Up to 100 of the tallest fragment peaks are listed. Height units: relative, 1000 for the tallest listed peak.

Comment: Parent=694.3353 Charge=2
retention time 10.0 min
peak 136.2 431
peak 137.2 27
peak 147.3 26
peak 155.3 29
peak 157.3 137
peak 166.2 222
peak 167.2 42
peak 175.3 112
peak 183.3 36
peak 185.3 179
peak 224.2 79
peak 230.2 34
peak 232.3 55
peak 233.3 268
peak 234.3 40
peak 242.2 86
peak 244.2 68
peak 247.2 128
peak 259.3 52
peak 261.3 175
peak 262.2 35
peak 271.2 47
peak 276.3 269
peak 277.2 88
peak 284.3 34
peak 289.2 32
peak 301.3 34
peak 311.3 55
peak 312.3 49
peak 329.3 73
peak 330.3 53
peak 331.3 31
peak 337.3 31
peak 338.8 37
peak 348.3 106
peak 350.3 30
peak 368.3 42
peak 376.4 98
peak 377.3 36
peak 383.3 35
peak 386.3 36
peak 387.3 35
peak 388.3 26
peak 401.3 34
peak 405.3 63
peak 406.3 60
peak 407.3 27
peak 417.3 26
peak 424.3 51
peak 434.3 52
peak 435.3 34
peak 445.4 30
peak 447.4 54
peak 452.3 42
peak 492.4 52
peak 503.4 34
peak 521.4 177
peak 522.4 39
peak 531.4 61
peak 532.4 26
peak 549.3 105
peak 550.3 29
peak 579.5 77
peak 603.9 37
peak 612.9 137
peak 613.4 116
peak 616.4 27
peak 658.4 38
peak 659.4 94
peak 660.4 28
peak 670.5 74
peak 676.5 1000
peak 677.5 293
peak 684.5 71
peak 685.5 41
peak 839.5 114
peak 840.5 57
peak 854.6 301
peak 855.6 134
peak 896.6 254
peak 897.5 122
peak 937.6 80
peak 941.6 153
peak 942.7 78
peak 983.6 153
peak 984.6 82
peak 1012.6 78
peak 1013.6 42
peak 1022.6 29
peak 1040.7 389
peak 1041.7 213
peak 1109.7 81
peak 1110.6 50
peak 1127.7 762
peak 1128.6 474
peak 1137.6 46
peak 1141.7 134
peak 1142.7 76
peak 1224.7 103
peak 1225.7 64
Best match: VM(+15.99)EASPSPQNVGR
Chance of being right: 90%
Modified residues: oxidation on M2
Chemical formula: C56H94N18O21S
Calculated monoisotopic mass: 1386.6562 Da
Cleavages seen: 8 of 12
Taxon: Apis mellifera
Precursor neutral mass: 1386.656 Da
Annotated peaks:
157.3: y1-H2O
175.3: y1
232.3: y2
247.2: b2
348.3: a3
376.4: b3
377.3: b3 isotope
445.4: y4
447.4: b4
613.4: b6-H2O
670.5: y6
854.6: y8
855.6: y8 isotope
941.6: y9
942.7: y9 isotope
1012.6: y10
1013.6: y10 isotope
1040.7: b10-NH3
1041.7: b10-NH3 isotope
1141.7: y11
1142.7: y11 isotope

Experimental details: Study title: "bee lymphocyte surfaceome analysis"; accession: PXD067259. Organism of origin: Apis mellifera. Sample conditions: material: hemocytes; extract: cell-surface tryptic shaving peptides. Protease used: trypsin. Spectra were recorded on Orbitrap Exploris 240 using HCD fragmentation. Fragment tolerance: 0.5 m/z.